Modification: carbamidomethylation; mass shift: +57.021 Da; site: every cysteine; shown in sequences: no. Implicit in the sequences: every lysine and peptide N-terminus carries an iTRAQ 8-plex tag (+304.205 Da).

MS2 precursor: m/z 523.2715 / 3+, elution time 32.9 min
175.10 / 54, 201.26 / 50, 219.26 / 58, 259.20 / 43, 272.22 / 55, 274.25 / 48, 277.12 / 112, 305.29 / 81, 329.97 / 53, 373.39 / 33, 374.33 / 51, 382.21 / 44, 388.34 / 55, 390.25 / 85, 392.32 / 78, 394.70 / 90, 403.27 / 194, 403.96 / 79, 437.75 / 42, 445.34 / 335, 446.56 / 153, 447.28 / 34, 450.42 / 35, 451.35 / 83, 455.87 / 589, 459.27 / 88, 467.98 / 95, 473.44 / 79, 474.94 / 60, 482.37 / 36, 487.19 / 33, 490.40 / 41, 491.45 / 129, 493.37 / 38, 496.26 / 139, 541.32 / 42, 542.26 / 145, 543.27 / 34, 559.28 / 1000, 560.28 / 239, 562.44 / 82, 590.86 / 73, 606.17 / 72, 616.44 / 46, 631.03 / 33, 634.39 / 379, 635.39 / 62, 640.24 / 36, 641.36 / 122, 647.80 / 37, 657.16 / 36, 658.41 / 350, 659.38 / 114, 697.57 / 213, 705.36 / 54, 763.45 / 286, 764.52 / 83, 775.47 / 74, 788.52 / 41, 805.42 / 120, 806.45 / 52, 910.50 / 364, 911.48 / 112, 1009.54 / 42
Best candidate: SELEM(+15.99)VNGNVR (confident, 99%)
PTMs: oxidation on M5 | Formula: C57[13C]7H110N19[15N]O23S | Calculated mass: 1566.7979 Da | Share of listed intensity explained: 73% | Cleavages seen: 9 of 10 | Measured neutral mass: 1566.793 Da
Ions assigned: [(175.10, "y1"), (274.25, "y2"), (388.34, "y3"), (445.34, "y4"), (559.28, "y5"), (658.41, "y6"), (805.42, "y7"), (403.27, "y7²⁺"), (467.98, "y8²⁺"), (392.32, "b1"), (634.39, "b3"), (763.45, "b4"), (910.50, "b5"), (455.87, "b5²⁺"), (1009.54, "b6"), (562.44, "b7²⁺"), (590.86, "b8²⁺"), (647.80, "b9²⁺"), (697.57, "b10²⁺"), (542.26, "y5-NH3"), (641.36, "y6-NH3"), (616.44, "b3-H2O"), (496.26, "b6-H2O²⁺"), (493.37, "a2"), (543.27, "y5-NH3 isotope"), (560.28, "y5 isotope"), (635.39, "b3 isotope"), (659.38, "y6 isotope"), (764.52, "b4 isotope"), (806.45, "y7 isotope"), (911.48, "b5 isotope")]

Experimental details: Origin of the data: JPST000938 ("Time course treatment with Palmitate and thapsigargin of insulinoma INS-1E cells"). Species of origin: Rattus rattus. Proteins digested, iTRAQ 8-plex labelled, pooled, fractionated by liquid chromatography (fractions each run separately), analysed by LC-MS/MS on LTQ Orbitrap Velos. The protease used was trypsin. Fragmentation by CID; spectra measured on LTQ Orbitrap Velos. Fragment tolerance: 0.5 m/z.